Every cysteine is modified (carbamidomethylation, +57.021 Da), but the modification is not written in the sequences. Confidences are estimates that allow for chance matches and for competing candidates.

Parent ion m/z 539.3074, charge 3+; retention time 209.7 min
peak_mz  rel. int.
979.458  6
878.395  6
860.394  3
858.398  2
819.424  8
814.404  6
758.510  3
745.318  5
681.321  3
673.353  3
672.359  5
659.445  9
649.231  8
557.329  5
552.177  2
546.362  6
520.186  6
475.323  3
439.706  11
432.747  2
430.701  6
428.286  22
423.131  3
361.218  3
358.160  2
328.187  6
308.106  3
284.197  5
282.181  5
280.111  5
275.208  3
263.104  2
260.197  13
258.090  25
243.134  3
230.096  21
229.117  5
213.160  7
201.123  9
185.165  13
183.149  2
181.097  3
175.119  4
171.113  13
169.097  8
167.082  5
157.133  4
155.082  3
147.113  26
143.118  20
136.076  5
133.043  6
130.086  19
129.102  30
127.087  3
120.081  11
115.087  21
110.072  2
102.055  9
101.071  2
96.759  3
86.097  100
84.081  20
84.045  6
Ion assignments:
immonium K-NH3: 84.081
immonium L/I: 86.097
y1-H2O: 129.102
y1-NH3: 130.086
y1: 147.113
b2-CH4SO: 181.097
y2: 275.208
internal VLA: 284.197
internal DLV: 328.187
y4: 475.323
y5: 546.362
y6: 659.445
b8-CH4SO: 681.321
b8: 745.318
y7: 758.510
b9: 858.398
Peptide matches:
  M(ox)PSAGIGDLVLATVKK | very likely
Calculated mass: 1614.9015 Da
Error: -0.7 ppm
Explained intensity: 41%
Cleavages seen: 7 of 15
From protein: Large ribosomal subunit protein uL14 (TRIADDRAFT_21629, B3RPL6)
Location: 48-63
Neutral mass: 1614.900 Da
Residues the ladder does not order: M1-D8, T13-V14

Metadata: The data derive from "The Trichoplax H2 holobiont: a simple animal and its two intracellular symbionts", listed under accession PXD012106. Origin (species): Trichoplax sp. H2. Sample conditions: material: whole animals. The sample was digested using trypsin. Tandem mass spectra were obtained on Q Exactive by means of HCD fragmentation.